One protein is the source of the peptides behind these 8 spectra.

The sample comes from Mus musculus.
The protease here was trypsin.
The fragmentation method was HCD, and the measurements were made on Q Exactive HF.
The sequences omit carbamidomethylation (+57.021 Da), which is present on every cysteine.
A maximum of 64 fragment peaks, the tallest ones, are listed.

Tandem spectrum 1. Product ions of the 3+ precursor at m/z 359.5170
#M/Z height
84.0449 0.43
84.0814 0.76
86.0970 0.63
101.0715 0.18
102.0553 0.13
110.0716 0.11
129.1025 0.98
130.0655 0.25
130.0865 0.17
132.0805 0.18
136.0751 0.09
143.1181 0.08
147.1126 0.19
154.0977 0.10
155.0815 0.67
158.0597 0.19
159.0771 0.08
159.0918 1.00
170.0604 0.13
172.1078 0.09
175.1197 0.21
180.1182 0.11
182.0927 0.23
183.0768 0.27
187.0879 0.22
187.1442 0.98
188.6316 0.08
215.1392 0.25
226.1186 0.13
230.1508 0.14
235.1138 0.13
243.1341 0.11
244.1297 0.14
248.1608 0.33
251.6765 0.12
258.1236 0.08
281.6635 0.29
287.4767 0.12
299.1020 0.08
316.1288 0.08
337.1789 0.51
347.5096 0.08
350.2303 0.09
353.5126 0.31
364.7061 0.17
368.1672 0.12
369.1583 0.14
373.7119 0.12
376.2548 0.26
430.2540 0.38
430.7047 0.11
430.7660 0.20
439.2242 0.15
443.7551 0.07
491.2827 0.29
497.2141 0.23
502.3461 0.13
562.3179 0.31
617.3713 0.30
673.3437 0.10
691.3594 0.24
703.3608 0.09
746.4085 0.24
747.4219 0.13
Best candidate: QAWEADKTK
Confidence: 99%
Fragment matches: y1 +K = 147.1126, y2 +T = 248.1608, y3 +K = 376.2548, y3 2+ = 188.6316, y4 +D = 491.2827, y5 +A = 562.3179, y5 2+ = 281.6635, y6 +E = 691.3594, y7 2+ +W = 439.2242, y1-H2O = 129.1025, y1-NH3 = 130.0865, y2-H2O = 230.1508, y3-NH3 2+ = 180.1182, y6-H2O 2+ = 337.1789, b2-H2O = 182.0927, b2-NH3 = 183.0768, b3-H2O = 368.1672, b3-NH3 = 369.1583, b4-H2O = 497.2141, a1 = 101.0715, a2 = 172.1078, parent-H2O 3+ = 353.5126, E-H2O immonium = 84.0449, K-NH3 immonium = 84.0814, E immonium = 102.0553, W immonium = 159.0918

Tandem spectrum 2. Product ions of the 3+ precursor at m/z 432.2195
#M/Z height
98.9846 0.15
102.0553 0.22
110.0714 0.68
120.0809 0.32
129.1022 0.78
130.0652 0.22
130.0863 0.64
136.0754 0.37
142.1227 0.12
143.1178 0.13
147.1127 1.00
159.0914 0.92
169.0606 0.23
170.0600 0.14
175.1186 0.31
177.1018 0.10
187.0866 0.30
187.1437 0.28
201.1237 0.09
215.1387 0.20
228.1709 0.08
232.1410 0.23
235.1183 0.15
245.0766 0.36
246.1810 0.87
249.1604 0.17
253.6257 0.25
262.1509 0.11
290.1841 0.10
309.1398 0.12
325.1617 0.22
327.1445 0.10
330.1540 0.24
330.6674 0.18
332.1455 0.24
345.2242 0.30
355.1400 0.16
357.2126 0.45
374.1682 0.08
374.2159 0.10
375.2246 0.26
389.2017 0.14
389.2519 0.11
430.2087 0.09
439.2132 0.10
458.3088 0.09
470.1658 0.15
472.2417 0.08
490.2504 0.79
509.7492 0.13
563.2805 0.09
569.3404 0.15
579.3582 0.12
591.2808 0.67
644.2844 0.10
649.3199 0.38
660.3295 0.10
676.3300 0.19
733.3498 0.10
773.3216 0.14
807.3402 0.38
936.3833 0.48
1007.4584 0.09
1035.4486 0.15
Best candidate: LYREGWDEVK
Confidence: 99%
Fragment matches: y1 +K = 147.1127, y2 +V = 246.1810, y3 +E = 375.2246, y4 +D = 490.2504, y5 +W = 676.3300, y6 +G = 733.3498, y8 2+ +RE = 509.7492, y9 2+ +Y = 591.2808, y1-H2O = 129.1022, y1-NH3 = 130.0863, y2-H2O = 228.1709, y3-H2O = 357.2126, y4-H2O = 472.2417, y5-NH3 2+ = 330.1540, a2 = 249.1604, internal DE = 245.0766, E immonium = 102.0553, Y immonium = 136.0754, W immonium = 159.0914

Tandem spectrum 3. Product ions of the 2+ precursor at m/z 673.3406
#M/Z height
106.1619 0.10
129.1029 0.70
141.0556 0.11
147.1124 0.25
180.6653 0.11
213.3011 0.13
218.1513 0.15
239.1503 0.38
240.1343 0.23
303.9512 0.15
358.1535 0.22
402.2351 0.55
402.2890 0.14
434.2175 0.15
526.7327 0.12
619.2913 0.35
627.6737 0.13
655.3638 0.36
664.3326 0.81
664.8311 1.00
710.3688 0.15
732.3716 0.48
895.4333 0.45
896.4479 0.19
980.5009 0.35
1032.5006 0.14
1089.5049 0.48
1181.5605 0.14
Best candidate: QKGHYIGCPSAK
Confidence: 99%
Fragment matches: y1 +K = 147.1124, y2 +A = 218.1513, y4 +PS = 402.2351, y6 +GC = 619.2913, y7 +I = 732.3716, y8 +Y = 895.4333, y9 +H = 1032.5006, y10 +G = 1089.5049, y1-H2O = 129.1029, b2-H2O = 239.1503, b2-NH3 = 240.1343, b4-NH3 = 434.2175, b6-NH3 = 710.3688, b11-H2O = 1181.5605, parent-H2O 2+ = 664.3326, parent-NH3 2+ = 664.8311, internal GHY = 358.1535

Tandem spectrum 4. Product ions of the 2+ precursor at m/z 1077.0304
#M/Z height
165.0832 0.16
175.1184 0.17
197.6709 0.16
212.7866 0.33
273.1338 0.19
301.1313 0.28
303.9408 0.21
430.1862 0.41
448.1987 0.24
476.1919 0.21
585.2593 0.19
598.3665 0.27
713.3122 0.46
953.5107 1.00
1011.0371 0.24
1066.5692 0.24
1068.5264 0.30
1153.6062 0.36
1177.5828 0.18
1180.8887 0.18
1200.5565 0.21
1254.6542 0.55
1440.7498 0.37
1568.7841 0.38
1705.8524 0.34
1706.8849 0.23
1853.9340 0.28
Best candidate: HYFHQWTSLPEEPNVIR
Confidence: 99%
Fragment matches: y1 +R = 175.1184, y5 = 598.3665, y8 +PEE = 953.5107, y9 +L = 1066.5692, y10 +S = 1153.6062, y11 +T = 1254.6542, y12 +W = 1440.7498, y13 +Q = 1568.7841, y14 +H = 1705.8524, b2 +HY = 301.1313, b3 +F = 448.1987, b4 +H = 585.2593, b5 +Q = 713.3122, b9 = 1200.5565, b3-H2O = 430.1862, a2 = 273.1338, parent-NH3 2+ = 1068.5264

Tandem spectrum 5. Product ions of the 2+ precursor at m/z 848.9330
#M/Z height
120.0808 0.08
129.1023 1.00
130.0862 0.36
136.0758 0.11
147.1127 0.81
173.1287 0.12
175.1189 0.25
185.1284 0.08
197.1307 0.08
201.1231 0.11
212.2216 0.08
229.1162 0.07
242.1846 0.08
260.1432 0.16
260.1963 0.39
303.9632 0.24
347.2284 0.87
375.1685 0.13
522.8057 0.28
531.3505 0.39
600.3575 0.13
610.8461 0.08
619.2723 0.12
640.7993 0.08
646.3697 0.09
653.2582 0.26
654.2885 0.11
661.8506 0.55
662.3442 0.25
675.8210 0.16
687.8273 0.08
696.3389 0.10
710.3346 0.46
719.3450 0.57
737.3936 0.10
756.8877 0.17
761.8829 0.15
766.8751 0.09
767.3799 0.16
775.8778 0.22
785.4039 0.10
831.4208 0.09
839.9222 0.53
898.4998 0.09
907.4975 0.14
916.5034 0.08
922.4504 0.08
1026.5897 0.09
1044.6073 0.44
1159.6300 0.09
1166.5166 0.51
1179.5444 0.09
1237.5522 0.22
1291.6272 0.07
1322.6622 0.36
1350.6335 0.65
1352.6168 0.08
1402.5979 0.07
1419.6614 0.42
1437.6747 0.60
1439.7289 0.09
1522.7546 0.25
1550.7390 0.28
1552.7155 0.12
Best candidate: MKDYDLREDAISIK
Confidence: 99%
Fragment matches: y1 +K = 147.1127, y2 +I = 260.1963, y3 +S = 347.2284, y5 +AI = 531.3505, y6 +D = 646.3697, y9 +LRE = 1044.6073, y9 2+ = 522.8057, y10 +D = 1159.6300, y11 2+ +Y = 661.8506, b2 +MK = 260.1432, b3 +D = 375.1685, b5 +YD = 653.2582, b7 +LR = 922.4504, b9 +ED = 1166.5166, b10 +A = 1237.5522, b10 2+ = 619.2723, b11 +I = 1350.6335, b11 2+ = 675.8210, b12 +S = 1437.6747, b12 2+ = 719.3450, b13 +I = 1550.7390, b13 2+ = 775.8778, y1-H2O = 129.1023, y1-NH3 = 130.0862, y2-H2O = 242.1846, y9-H2O = 1026.5897, b12-H2O = 1419.6614, b12-H2O 2+ = 710.3346, b13-H2O 2+ = 766.8751, a13 = 1522.7546, parent-H2O 2+ = 839.9222, internal IS-CO = 173.1287, internal AI = 185.1284, internal IS = 201.1231, internal DL = 229.1162, Y immonium = 136.0758, b13-H2O 2+ 13C = 767.3799

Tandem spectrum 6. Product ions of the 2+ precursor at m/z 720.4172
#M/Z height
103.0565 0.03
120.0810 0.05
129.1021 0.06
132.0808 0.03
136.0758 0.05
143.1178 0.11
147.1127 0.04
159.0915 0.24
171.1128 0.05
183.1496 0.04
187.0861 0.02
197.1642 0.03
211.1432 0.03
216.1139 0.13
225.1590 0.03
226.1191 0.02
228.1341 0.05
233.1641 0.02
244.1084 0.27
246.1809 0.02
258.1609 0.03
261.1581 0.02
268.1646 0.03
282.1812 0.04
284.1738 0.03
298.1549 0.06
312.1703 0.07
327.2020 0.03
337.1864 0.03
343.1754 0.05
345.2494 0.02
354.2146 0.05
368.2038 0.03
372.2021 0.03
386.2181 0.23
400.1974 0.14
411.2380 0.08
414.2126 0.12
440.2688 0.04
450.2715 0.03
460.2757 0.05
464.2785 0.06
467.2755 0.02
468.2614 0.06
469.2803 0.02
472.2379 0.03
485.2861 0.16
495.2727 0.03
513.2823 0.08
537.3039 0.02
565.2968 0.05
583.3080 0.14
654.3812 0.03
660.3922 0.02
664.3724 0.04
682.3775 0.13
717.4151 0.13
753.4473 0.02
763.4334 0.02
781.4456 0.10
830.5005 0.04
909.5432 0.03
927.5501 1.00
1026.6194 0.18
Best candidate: GIGWVPIGSLDVVK
Confidence: 99%
Fragment matches: y1 +K = 147.1127, y2 +V = 246.1809, y3 +V = 345.2494, y4 +D = 460.2757, y6 +SL = 660.3922, y7 +G = 717.4151, y8 +I = 830.5005, y9 +P = 927.5501, y9 2+ = 464.2785, y10 +V = 1026.6194, b2 +GI = 171.1128, b3 +G = 228.1341, b4 +W = 414.2126, b5 +V = 513.2823, y1-H2O = 129.1021, y9-H2O = 909.5432, b5-H2O = 495.2727, a2 = 143.1178, a4 = 386.2181, a5 = 485.2861, internal PI-CO = 183.1496, internal PI = 211.1432, internal GW-CO = 216.1139, internal GW = 244.1084, internal PIG = 268.1646, internal GWV = 343.1754, internal PIGSLD = 583.3080, W immonium = 159.0915

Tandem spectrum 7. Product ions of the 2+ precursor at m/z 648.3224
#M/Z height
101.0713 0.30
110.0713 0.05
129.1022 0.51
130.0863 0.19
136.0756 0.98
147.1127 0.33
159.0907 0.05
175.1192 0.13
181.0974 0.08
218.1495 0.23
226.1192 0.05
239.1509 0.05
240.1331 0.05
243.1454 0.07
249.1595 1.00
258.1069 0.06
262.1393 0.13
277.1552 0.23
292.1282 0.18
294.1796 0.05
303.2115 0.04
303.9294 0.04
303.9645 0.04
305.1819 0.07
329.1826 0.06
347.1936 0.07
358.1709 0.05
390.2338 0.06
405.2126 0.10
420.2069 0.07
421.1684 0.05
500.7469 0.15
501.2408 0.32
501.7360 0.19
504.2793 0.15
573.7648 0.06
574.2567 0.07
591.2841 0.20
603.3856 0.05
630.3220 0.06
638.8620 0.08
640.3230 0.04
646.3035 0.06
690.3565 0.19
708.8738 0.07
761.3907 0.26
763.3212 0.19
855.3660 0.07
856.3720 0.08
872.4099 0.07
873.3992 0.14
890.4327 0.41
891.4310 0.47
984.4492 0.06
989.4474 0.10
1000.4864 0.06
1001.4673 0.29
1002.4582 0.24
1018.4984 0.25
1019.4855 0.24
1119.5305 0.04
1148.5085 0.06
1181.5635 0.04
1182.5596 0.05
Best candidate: LYQKDWDEAK
Confidence: 90%
Fragment matches: y1 +K = 147.1127, y2 +A = 218.1495, y3 +E = 347.1936, y6 +DWD = 763.3212, y7 +K = 891.4310, y8 +Q = 1019.4855, y9 +Y = 1182.5596, b2 +LY = 277.1552, b3 +Q = 405.2126, y1-H2O = 129.1022, y1-NH3 = 130.0863, y3-H2O = 329.1826, y7-H2O = 873.3992, y8-H2O = 1001.4673, y8-NH3 = 1002.4582, y8-H2O 2+ = 501.2408, y8-NH3 2+ = 501.7360, b5-H2O = 630.3220, a2 = 249.1595, internal YQ = 292.1282, Q immonium = 101.0713, Y immonium = 136.0756, W immonium = 159.0907
Likely co-fragmented peptide: LYQEAWNKDK, charge 2, m/z 647.82; its peaks: y2 = 262.1393, y3 = 390.2338, y4 = 504.2793, y5 = 690.3565, y6 = 761.3907, y7 = 890.4327, y8 = 1018.4984, y9 = 1181.5635

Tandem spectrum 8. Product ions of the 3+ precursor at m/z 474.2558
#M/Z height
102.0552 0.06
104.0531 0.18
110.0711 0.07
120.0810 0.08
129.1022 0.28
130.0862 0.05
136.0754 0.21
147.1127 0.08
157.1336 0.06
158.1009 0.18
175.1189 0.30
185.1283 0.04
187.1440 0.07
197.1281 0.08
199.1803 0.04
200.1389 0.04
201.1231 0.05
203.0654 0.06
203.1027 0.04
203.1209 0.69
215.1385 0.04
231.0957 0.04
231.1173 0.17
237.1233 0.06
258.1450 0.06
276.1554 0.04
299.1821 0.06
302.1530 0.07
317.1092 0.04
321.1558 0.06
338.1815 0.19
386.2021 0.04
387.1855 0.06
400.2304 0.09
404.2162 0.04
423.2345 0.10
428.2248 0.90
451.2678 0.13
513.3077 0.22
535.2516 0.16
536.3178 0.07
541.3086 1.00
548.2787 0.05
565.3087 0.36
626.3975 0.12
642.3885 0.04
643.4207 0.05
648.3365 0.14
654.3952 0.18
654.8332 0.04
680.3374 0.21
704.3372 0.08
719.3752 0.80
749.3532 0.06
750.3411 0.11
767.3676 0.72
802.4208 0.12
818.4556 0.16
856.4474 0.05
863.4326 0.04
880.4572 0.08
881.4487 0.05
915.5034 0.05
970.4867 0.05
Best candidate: RAAEILSDNIYR
Confidence: 99%
Fragment matches: y1 +R = 175.1189, y2 +Y = 338.1815, y3 +I = 451.2678, y4 +N = 565.3087, y5 +D = 680.3374, y6 +S = 767.3676, y7 +L = 880.4572, b3 +RAA = 299.1821, b4 +E = 428.2248, b5 +I = 541.3086, b6 +L = 654.3952, b8 +SD = 856.4474, b9 +N = 970.4867, y2-NH3 = 321.1558, y4-NH3 = 548.2787, y6-H2O = 749.3532, y6-NH3 = 750.3411, y7-NH3 = 863.4326, a4 = 400.2304, a6 = 626.3975, internal LS = 201.1231, internal SD = 203.0654, internal SDN = 317.1092, E immonium = 102.0552, Y immonium = 136.0754
Likely co-fragmented peptide: MVALMQEK, charge 2, m/z 475.24; its peaks: y1 = 147.1127, b2 = 231.1173, y2 = 276.1554, b3 = 302.1530, y3 = 404.2162, y4 = 535.2516, y5 = 648.3365, y6 = 719.3752

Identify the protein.
Nebulin (Neb, A0A571BF58).